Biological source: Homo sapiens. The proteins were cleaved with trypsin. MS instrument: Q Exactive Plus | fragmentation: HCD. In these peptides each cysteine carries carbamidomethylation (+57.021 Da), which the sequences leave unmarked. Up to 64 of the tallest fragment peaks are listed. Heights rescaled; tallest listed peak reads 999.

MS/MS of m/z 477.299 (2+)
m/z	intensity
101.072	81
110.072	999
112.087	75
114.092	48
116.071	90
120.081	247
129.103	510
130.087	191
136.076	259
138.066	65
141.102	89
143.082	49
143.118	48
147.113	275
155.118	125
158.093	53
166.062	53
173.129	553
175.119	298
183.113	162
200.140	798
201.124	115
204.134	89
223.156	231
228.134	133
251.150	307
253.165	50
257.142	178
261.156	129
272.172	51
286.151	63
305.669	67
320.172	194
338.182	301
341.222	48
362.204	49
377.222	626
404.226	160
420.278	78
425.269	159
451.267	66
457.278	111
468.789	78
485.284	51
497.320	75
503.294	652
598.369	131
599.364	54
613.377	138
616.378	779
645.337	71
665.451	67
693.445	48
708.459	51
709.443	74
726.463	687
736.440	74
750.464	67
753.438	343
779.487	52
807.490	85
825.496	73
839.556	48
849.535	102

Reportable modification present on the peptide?
No.

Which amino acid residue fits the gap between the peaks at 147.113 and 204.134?
The difference is 57.021, which corresponds to glycine (G), residue mass 57.021.

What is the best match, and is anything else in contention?
NILRPVGGK [near certain, 99%]

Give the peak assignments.
200.140 [a2], 726.463 [y7], 129.103 [y1-H2O], 147.113 [y1], 130.087 [y1-NH3], 613.377 [y6], 228.134 [b2], 261.156 [y3], 457.278 [y5], 204.134 [y2], 807.490 [b8], 420.278 [y8++], 468.789 [prec-NH3++], 112.087 [imm(R-NH3)], 497.320 [b4], 709.443 [y7-NH3], 750.464 [b7], 665.451 [a6], 779.487 [a8], 839.556 [y8], 693.445 [b6], 341.222 [b3]
Looks chimeric with: SIHLVTQR [z=2] - 175.119 [y1], 201.124 [b2], 338.182 [b3], 404.226 [y3], 451.267 [b4], 503.294 [y4], 616.378 [y5], 753.438 [y6]